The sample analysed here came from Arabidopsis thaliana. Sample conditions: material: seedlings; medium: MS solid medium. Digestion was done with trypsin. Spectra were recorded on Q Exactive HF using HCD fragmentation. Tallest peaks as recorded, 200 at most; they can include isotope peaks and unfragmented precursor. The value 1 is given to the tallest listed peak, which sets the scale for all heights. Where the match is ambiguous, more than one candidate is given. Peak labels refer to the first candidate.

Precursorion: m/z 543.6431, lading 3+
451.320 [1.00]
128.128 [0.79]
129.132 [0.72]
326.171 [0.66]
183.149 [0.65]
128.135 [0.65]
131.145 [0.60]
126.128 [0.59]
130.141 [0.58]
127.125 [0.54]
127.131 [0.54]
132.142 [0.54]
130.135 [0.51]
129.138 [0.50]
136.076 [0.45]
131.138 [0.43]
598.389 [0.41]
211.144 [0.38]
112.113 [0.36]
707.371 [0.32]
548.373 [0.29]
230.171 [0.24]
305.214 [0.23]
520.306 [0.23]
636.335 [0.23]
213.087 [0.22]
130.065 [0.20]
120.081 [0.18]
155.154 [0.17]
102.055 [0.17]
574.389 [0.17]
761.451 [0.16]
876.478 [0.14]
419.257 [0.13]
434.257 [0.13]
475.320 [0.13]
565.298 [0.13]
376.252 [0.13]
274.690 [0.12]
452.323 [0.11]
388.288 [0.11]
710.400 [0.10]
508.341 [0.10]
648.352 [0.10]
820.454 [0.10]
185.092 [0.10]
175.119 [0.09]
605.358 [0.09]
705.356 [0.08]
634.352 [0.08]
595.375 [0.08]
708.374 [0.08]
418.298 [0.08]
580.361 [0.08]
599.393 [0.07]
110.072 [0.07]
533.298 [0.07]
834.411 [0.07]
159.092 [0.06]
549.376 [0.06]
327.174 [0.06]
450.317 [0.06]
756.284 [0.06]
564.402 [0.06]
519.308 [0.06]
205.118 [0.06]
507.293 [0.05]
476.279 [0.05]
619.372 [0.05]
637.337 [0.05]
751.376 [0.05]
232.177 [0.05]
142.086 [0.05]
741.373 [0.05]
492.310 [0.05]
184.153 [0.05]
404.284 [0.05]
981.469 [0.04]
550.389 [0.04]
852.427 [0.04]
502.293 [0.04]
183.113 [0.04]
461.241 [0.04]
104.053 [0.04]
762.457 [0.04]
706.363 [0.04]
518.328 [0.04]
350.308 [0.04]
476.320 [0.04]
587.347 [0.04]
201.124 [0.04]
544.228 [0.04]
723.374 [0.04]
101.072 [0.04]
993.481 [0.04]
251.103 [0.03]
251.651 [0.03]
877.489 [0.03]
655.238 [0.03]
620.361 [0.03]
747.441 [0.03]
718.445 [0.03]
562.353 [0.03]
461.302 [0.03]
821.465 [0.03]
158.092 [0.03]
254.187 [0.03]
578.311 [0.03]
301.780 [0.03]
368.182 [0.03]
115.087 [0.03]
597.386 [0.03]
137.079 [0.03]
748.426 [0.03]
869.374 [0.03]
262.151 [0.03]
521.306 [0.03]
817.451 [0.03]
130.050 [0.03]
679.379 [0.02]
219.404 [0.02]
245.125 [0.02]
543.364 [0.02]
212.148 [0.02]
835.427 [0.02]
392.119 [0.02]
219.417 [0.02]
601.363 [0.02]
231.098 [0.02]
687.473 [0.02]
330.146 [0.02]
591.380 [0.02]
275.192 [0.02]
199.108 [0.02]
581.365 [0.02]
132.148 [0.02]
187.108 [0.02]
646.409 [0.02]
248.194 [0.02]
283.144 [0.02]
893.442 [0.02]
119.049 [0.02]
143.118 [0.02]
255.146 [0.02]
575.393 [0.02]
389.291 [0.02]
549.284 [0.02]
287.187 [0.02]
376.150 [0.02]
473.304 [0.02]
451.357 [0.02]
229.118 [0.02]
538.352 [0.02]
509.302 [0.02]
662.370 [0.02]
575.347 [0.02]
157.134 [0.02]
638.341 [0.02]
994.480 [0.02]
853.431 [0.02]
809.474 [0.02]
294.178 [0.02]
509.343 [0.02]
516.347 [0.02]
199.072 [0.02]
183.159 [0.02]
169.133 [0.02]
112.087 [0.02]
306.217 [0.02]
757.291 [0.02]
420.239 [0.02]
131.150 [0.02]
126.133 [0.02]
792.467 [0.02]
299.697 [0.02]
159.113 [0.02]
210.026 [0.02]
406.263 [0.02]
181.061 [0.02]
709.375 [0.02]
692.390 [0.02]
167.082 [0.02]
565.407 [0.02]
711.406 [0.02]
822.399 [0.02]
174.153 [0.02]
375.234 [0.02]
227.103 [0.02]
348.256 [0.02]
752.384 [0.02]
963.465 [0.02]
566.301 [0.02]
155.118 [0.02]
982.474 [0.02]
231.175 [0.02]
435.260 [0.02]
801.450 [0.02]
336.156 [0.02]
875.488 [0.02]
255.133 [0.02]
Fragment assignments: 451.32 y1 +K[+304.2071], 508.34 y2 +G, 595.38 y3 +S, 710.40 y4 +D, 809.47 y5 +V, 376.25 b1 +[+304.2071]-A, 507.29 b2 +M, 636.34 b3 +E, 707.37 b4 +A, 820.45 b5 +L, 692.39 y4-H2O, 348.26 a1, 679.38 a4, 792.47 a5, 102.06 Imm-E, 104.05 Imm-M, 305.21 tag ion, 126.13 tag reporter, 126.13 tag reporter, 127.13 tag reporter, 127.13 tag reporter, 128.13 tag reporter, 128.14 tag reporter, 129.13 tag reporter, 129.14 tag reporter, 130.14 tag reporter, 130.14 tag reporter, 131.14 tag reporter, 131.15 tag reporter, 131.15 tag reporter, 132.14 tag reporter, 132.15 tag reporter, 306.22 tag ion iso1, 452.32 y1 iso1, 509.34 y2 iso1, 637.34 b3 iso1, 638.34 b3 iso2, 708.37 b4 iso1, 709.38 b4 iso2, 711.41 y4 iso1, 821.47 b5 iso1
Potential peptides:
- [+304.2071]-AMEALVDSGK[+304.2071] (99%)
Molecular formula: C58[13C]14H123N13[15N]4O22S
Share of listed intensity explained: 50%
Backbone bonds with an ion: 9 of 9
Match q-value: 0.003
Observed mass: 1627.907 Da
Stretches of unproven order: none